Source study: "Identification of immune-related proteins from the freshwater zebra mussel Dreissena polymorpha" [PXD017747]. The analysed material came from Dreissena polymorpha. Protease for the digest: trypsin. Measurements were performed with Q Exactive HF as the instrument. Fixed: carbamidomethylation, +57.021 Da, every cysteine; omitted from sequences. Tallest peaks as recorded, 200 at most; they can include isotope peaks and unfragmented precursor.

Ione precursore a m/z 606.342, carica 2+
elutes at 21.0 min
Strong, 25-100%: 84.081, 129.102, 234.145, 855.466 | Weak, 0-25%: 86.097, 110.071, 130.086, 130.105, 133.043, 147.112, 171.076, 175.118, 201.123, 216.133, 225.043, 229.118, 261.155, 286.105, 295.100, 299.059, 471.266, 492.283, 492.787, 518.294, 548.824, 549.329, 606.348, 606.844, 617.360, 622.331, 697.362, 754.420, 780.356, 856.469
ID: DLKTHVNGISK
Confidence: high, 99%
Theoretical neutral mass: 1210.6670 Da
Intensity explained: 79%
Cleavages seen: 8 of 10
Protein match: MIB/HERC2 domain-containing protein (DPMN_077952, A0A9D3YQA5)
Position in protein: 190-200
Species: Dreissena polymorpha
Residues whose order the peaks leave open: N7-I9
Peak labels:
147.112  y1+
234.145  y2+
518.294  y5+
617.360  y6+
754.420  y7+
855.466  y8+
492.283  y9++
548.824  y10++
229.118  b2+
129.102  y1-H2O+
130.086  y1-NH3+
216.133  y2-H2O+
201.123  a2+
84.081  immonium K-NH3
86.097  immonium L/I
110.071  immonium H
130.105  y1-H2O+ isotope
492.787  y9++ isotope
549.329  y10++ isotope
856.469  y8+ isotope